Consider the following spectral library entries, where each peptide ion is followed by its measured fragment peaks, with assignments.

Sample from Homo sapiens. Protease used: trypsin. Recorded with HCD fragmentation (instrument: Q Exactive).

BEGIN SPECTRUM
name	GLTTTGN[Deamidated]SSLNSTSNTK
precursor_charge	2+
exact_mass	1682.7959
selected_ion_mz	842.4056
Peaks
1432.59 : 26; 1362.46 : 22; 1312.57 : 37; 1311.60 : 28 <y13>; 1211.54 : 65; 1210.57 : 95 <y12>;
1193.53 : 33 <y12-NH3>; 1153.52 : 33 <y11>; 1088.40 : 59; 1038.51 : 38 <y10>; 951.47 : 41 <y9>; 849.46 : 24;
823.36 : 22; 796.93 : 25; 780.43 : 23; 779.91 : 40; 751.36 : 38 <y7>; 649.25 : 19;
637.33 : 27 <y6>; 479.89 : 29; 479.74 : 66; 479.65 : 52; 479.53 : 21; 449.24 : 37 <y4>;
445.23 : 19; 438.23 : 21; 369.14 : 19; 355.20 : 29 <b4-H2O>; 338.18 : 20; 321.01 : 23;
297.15 : 24; 272.16 : 24 <b3>; 271.94 : 20; 254.15 : 35 <b3-H2O>; 251.18 : 21; 251.15 : 76;
243.11 : 22; 234.12 : 28; 223.12 : 43; 205.11 : 29; 188.03 : 18; 187.10 : 30;
185.09 : 51; 175.12 : 27; 171.11 : 52 <b2>; 167.09 : 18; 166.06 : 26; 149.08 : 82;
147.11 : 34 <y1>; 143.12 : 40 <a2>; 131.08 : 17; 131.07 : 100; 130.09 : 20 <y1-NH3>; 129.10 : 57 <y1-H2O>;
129.05 : 24; 119.99 : 21; 119.98 : 29; 119.97 : 24; 119.95 : 37; 119.93 : 31;
119.92 : 26; 119.90 : 25; 119.07 : 18; 110.07 : 71
END SPECTRUM
Confidence: confident

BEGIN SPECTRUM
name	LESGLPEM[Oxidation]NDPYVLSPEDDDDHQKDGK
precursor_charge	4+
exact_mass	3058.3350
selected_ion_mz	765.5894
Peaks
1485.61 : 17 <y13>; 1398.58 : 34 <y12>; 1362.58 : 10 <b12>; 1172.48 : 12 <y10>; 1102.47 : 13 <b10>; 1057.46 : 11 <y9>;
979.44 : 19 <y17^2>; 967.43 : 9; 962.39 : 12; 942.42 : 11 <y8>; 863.32 : 15; 849.38 : 15 <y15^2>;
835.32 : 13; 827.40 : 11 <y7>; 799.85 : 29 <y14^2>; 790.85 : 9 <y14-H2O^2>; 779.44 : 13; 743.31 : 52 <y13^2>;
734.30 : 17 <y13-H2O^2>; 712.38 : 22 <y6>; 699.79 : 90 <y12^2>; 690.79 : 22 <y12-H2O^2>; 651.26 : 11 <y11^2>; 605.20 : 10;
603.21 : 100 <internal PEM[Oxidation]ND>; 586.74 : 11 <y10^2>; 586.18 : 10; 585.19 : 10; 575.31 : 11 <y5>; 539.21 : 13;
500.27 : 31 <b5>; 472.28 : 25 <a5>; 466.87 : 9 <y12^3>; 447.26 : 12 <y4>; 387.19 : 24 <b4>; 377.11 : 11 <internal M[Oxidation]ND>;
374.14 : 20 <internal PEM[Oxidation]>; 371.23 : 10; 369.18 : 13 <b4-H2O>; 360.19 : 28 <internal PYV>; 359.19 : 10 <a4>; 319.16 : 22 <y3>;
274.10 : 9 <internal ESG>; 262.15 : 9; 261.12 : 39 <internal PY>; 258.14 : 23 <internal SGL>; 243.13 : 36 <b2>; 233.13 : 44 <internal PY-CO>;
227.10 : 21 <internal PE>; 215.14 : 41 <a2>; 213.16 : 11 <internal VL>; 204.13 : 34 <y2>; 201.12 : 12 <internal LS>; 199.11 : 15 <internal PE-CO>;
185.16 : 11 <internal VL-CO>; 185.09 : 11 <internal SP>; 157.10 : 10 <internal SP-CO>; 149.08 : 11; 147.11 : 12 <y1>; 136.08 : 37 <imm Y>;
131.07 : 12; 129.10 : 25 <y1-H2O>; 110.07 : 13 <imm H>; 102.06 : 18 <imm E>
END SPECTRUM
Confidence: confident

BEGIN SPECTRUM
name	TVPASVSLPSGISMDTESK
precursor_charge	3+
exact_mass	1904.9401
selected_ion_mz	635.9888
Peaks
1151.52 : 30 <y11>; 1133.52 : 7 <y11-H2O>; 1064.45 : 7; 1054.47 : 18 <y10>; 967.44 : 17 <y9>; 910.42 : 5 <y8>;
882.47 : 12; 845.45 : 23; 797.33 : 54 <y7>; 710.30 : 15 <y6>; 629.30 : 6; 599.83 : 8;
579.26 : 19 <y5>; 576.27 : 14 <y11^2>; 555.32 : 12 <b6>; 537.30 : 20 <b6-H2O>; 527.32 : 6 <a6>; 519.29 : 7;
464.23 : 15 <y4>; 442.23 : 17 <internal PASVS>; 438.24 : 6 <b5-H2O>; 424.22 : 20; 420.22 : 14; 389.71 : 6;
369.21 : 6 <b4>; 355.20 : 15 <internal VPAS>; 351.20 : 6 <b4-H2O>; 345.18 : 6 <y3-H2O>; 337.19 : 20; 327.20 : 16;
309.19 : 7; 304.13 : 6; 280.16 : 5 <b3-H2O>; 277.15 : 8; 276.17 : 5; 261.12 : 5;
256.13 : 24 <internal PAS>; 249.16 : 7; 242.11 : 8 <internal PSG>; 240.13 : 5; 238.12 : 19 <internal PAS-H2O>; 234.14 : 17 <y2>;
226.12 : 9; 224.10 : 11 <internal PSG-H2O>; 201.12 : 33 <b2>; 191.08 : 5; 185.09 : 10 <internal PS>; 175.12 : 6;
173.13 : 100 <a2>; 169.10 : 19 <internal PA>; 167.08 : 6 <internal PS-H2O>; 157.10 : 8 <internal PS-CO>; 147.11 : 10 <y1>; 143.12 : 7;
141.10 : 10 <internal PA-CO>; 136.08 : 20; 130.09 : 6 <y1-NH3>; 129.10 : 23 <y1-H2O>; 128.11 : 6; 120.08 : 35;
110.07 : 7; 104.05 : 6 <imm M>; 102.06 : 7 <imm E>; 101.07 : 11
END SPECTRUM
Confidence: confident